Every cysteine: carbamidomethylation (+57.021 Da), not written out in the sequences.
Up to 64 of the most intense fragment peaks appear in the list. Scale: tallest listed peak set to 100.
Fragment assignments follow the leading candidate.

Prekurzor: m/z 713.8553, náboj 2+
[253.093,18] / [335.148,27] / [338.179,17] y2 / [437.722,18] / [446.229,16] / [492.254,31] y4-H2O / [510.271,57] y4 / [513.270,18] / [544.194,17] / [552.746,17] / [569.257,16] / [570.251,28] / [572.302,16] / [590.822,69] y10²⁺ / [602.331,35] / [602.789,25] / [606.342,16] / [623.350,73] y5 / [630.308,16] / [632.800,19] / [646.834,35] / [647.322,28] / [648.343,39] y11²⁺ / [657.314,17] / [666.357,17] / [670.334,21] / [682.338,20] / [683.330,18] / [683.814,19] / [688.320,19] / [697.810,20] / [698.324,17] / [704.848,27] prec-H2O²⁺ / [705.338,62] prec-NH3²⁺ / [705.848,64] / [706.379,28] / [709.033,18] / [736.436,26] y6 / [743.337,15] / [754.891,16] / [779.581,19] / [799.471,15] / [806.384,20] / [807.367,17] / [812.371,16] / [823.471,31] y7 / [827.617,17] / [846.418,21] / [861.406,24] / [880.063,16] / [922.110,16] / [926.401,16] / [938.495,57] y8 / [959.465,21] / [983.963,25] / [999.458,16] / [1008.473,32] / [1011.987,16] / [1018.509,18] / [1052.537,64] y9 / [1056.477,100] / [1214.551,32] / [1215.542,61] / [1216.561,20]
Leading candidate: MDKNDSLITAYR
How sure: confident
Runners-up: -
Modifications: none; Elemental formula: C60H99N17O21S; Calculated monoisotopic mass: 1425.6922 Da; Precursor error: +2.7 ppm; Share of listed intensity explained: 31%; Bonds covered: 9 of 11; Precursor neutral mass: 1425.696 Da; Peptide ends: one end was not made by the enzyme

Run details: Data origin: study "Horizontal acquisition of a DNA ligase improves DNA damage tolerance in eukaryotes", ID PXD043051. Material from Adineta vaga was analysed. Proteins were digested with trypsin. Mass spectrometer used: timsTOF Pro.